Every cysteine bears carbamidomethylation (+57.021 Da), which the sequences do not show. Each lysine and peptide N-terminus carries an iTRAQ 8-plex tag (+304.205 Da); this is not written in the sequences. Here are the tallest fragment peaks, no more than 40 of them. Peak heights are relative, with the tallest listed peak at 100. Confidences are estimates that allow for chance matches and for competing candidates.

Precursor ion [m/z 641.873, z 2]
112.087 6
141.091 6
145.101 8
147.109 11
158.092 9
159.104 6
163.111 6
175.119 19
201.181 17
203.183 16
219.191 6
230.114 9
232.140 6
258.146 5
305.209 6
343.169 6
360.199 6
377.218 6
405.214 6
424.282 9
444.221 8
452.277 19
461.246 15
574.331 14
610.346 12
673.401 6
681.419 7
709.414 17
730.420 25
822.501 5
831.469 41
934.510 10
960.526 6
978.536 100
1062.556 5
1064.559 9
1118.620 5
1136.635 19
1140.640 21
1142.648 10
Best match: FTGVITQGR, 99%
Mods: only the fixed ones
Molecular formula: C50[13C]7H95N16[15N]O16
Backbone bonds with an ion: 8 of 8
Residues the ladder does not order: none
Annotation: y8+ at 831.469; y7+ at 730.420; b1+ at 452.277; y1+ at 175.119; b4+ at 709.414; y4+ at 461.246; y5+ at 574.331; b3+ at 610.346; a1+ at 424.282; int. TQ at 230.114; y1-NH3+ at 158.092; y4-NH3+ at 444.221; a4+ at 681.419; y3-NH3+ at 343.169; y2+ at 232.140; y3+ at 360.199; y6+ at 673.401; imm. R-NH3 at 112.087; b5+ at 822.501; int. TGV at 258.146

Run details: Source species: Capra hircus. Conditions of this sample: strain: Anhui white goat; material: ovary; itraq mix: prepubertal and pubertal ovaries. Proteolysis: trypsin. The measurements were made on Q Exactive HF.